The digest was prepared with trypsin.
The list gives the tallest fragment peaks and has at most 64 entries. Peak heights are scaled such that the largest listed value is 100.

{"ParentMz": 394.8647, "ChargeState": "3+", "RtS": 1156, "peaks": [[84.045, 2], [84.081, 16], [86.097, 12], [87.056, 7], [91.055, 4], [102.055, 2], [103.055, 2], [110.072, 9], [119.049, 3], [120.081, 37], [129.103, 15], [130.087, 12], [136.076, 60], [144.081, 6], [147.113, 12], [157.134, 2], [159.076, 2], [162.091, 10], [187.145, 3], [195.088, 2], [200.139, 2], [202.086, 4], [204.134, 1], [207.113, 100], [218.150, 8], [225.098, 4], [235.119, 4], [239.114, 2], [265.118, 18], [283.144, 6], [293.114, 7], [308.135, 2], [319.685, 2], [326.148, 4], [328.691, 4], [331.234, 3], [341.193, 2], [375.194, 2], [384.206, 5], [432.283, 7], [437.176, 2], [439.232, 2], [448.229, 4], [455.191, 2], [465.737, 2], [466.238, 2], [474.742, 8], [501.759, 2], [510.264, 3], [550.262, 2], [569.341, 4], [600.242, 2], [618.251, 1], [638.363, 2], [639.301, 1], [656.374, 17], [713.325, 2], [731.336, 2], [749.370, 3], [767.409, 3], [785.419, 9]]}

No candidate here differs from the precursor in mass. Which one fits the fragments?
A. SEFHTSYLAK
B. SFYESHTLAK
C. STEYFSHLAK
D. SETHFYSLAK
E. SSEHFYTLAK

SFYESHTLAK, option B. How many b and y ions does each candidate match? 3 for A, 9 for B, 3 for C, 4 for D and 4 for E.

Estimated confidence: very high
What each peak is: 84.045 (imm(E-H2O)), 84.081 (imm(K-NH3)), 86.097 (imm(L/I)), 102.055 (imm(E)), 110.072 (imm(H)), 120.081 (imm(F)), 129.103 (y1-H2O), 130.087 (y1-NH3), 136.076 (imm(Y)), 147.113 (y1), 200.139 (y2-H2O), 207.113 (a2), 218.150 (y2), 225.098 (int(SH)), 239.114 (int(HT)), 265.118 (int(YE-CO)), 293.114 (int(YE)), 308.135 (int(SHT-H2O)), 319.685 (y6-H2O^2+), 326.148 (int(SHT)), 328.691 (y6^2+), 331.234 (y3), 384.206 (y7-H2O^2+), 432.283 (y4), 439.232 (int(SHTL)), 455.191 (int(ESHT)), 465.737 (y8-H2O^2+), 466.238 (y8-H2O^2+ M+1), 474.742 (y8^2+), 569.341 (y5), 638.363 (y6-H2O), 656.374 (y6), 767.409 (y7-H2O), 785.419 (y7)